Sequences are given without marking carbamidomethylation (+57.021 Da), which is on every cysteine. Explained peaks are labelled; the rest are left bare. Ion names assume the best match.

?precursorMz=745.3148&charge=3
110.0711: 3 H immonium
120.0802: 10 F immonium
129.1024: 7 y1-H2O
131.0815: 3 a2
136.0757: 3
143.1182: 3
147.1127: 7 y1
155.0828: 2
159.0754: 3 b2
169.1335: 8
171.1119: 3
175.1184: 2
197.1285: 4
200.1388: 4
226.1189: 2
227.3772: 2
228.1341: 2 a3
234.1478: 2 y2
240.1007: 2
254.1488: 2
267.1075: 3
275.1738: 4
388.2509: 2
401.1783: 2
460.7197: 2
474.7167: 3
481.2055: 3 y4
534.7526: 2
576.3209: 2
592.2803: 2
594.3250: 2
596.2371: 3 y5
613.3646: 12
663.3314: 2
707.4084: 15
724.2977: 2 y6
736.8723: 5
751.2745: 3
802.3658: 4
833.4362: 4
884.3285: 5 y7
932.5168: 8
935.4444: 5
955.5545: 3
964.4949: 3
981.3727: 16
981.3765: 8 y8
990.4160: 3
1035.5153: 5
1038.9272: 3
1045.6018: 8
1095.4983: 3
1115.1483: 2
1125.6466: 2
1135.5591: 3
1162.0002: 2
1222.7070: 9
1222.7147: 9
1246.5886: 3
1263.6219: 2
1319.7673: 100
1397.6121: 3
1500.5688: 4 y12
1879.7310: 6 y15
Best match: TGPVLEHPDCFPCQDCSSK [99%]
PTMs: only the fixed ones; Formula: C92H140N26O33S3; Calculated mass: 2232.9238 Da; Precursor error: -0.6 ppm; Cleavages seen: 10 of 18; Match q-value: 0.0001; Protein match: Hepatocyte growth factor receptor (MET, P08581)

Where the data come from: The sample is from Homo sapiens. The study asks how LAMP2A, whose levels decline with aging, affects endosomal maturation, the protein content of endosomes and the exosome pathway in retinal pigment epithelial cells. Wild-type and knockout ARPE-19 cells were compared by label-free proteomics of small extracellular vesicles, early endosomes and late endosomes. Fractions in SDS/DTT were cleaned with 8 M urea on filter columns, reduced and alkylated, then trypsin-digested overnight. Nano-LC on in-house C18 columns with a 113 min gradient, positive-mode top-15 DDA HCD on an Orbitrap; label-free. Recorded for this sample: strain: ARPE-19; material: late endosomes; genotype: wild type. The protease used was trypsin. Measurements were performed with Q Exactive HF as the instrument.